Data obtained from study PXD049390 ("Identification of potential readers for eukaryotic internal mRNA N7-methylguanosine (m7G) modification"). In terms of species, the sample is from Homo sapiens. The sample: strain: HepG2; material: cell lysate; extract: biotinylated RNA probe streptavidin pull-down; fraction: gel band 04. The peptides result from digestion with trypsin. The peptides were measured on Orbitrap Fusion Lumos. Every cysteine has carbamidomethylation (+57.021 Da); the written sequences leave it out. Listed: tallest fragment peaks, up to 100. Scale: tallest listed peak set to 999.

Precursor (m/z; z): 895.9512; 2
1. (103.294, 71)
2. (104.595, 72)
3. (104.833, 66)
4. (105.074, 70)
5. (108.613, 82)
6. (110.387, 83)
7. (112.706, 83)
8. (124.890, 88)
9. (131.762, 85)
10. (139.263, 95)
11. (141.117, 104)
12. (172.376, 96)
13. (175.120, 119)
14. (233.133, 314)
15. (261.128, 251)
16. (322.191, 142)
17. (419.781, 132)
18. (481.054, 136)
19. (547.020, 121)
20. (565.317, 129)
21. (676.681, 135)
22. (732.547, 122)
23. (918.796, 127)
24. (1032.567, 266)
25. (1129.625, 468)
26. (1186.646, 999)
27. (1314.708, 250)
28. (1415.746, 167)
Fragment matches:
- y1 +R, 175.120
- y2 +F, 322.191
- y9, 1032.567
- y10 +P, 1129.625
- y10++, 565.317
- y11 +G, 1186.646
- y12 +Q, 1314.708
- y13 +T, 1415.746
- b2 +M(+15.99)L, 261.128
- a2, 233.133
Peptide call: M(+15.99)LDTQGPPGCGLLLFR
How sure: 0.99
Modifications: oxidation on M1; Monoisotopic mass: 1789.8855 Da; Precursor error: +1.3 ppm; Protein: TATA box-binding protein-associated factor RNA polymerase I subunit C (TAF1C, Q15572); Organism: Homo sapiens; Residues the ladder does not order: M1-L2, P8-L14